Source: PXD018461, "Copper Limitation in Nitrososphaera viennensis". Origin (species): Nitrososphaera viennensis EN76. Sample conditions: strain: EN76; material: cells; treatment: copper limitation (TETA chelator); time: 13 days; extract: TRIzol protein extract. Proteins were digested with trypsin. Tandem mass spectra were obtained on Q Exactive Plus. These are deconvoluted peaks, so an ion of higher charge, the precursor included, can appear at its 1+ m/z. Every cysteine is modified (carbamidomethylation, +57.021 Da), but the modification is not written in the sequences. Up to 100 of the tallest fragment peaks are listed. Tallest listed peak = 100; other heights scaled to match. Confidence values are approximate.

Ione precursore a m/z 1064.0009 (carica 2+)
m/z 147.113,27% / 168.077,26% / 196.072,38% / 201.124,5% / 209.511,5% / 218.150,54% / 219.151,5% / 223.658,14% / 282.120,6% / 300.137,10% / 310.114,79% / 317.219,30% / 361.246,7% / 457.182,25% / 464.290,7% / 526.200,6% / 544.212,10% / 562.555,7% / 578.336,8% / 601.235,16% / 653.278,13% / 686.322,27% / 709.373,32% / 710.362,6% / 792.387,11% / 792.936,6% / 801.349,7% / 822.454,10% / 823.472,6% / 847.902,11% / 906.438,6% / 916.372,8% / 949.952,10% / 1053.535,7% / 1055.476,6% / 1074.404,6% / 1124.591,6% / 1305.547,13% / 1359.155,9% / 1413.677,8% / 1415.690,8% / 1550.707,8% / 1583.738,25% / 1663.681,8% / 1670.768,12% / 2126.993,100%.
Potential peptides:
#1 IDGFSGHSDFNQIMNFVAK: 0.99
Formula: C95H139N25O29S | Theoretical neutral mass: 2125.9891 Da | Matched intensity: 47% | Cleavages seen: 12 of 18 | Protein match: Transcription termination factor FttA (fttA, A0A060HNU8) | Order not fixed by the main ion series: I1-D2, G3-F4, S5-H7, F10-Q12
Peak identities: y1 (147.11), a2 (201.12), y2 (218.15), int(SGH) (282.12), y3 (317.22), y4 (464.29), y5 (578.34), b12^2+ (653.28), y6 (709.37), b8 (801.35), y7 (822.45), y15^2+ (847.90), b9 (916.37), y17^2+ (949.95), precursor-NH3^2+ (1055.48), b12 (1305.55), y12 (1413.68), precursor (2126.99)